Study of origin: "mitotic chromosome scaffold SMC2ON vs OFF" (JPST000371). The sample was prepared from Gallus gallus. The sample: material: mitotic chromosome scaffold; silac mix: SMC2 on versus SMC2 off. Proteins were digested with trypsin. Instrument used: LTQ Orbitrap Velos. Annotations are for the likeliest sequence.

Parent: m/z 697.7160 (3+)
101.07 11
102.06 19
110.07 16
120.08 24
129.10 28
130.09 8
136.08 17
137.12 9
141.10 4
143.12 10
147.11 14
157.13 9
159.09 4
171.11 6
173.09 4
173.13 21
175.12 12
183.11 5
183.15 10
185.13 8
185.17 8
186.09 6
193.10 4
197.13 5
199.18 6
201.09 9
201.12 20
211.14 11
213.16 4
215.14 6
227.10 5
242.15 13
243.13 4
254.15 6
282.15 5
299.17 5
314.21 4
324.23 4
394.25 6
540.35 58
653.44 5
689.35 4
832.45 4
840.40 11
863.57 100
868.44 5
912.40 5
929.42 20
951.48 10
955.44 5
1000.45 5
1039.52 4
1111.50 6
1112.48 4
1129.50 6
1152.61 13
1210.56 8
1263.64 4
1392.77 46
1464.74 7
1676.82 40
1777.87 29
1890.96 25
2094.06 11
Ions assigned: y1 147.11 | y5 540.35 | y6 653.44 | y8 863.57 | b2 186.09 | b3 299.17 | b9 929.42 | b10 1000.45 | b11 1129.50 | y1-H2O 129.10 | y1-NH3 130.09 | b3-NH3 282.15 | b9-NH3 912.40 | b11-H2O 1111.50 | b11-NH3 1112.48 | b12-H2O 1210.56 | a1 101.07 | internal-PLL 324.23 | internal-PPAK 394.25 | immonium E 102.06
Plausible peptides:
1. QGIEATEEAAEVPLLPPAKK: 0.90
Modified residues: none | Chemical formula: C93H155N23O31 | Calculated monoisotopic mass: 2090.1259 Da | Precursor error: +0.1 ppm | Matched intensity: 40% | Bonds covered: 9 of 19 | Stretches of unproven order: Q1-G2, E4-A9, P13-L14, P16-K19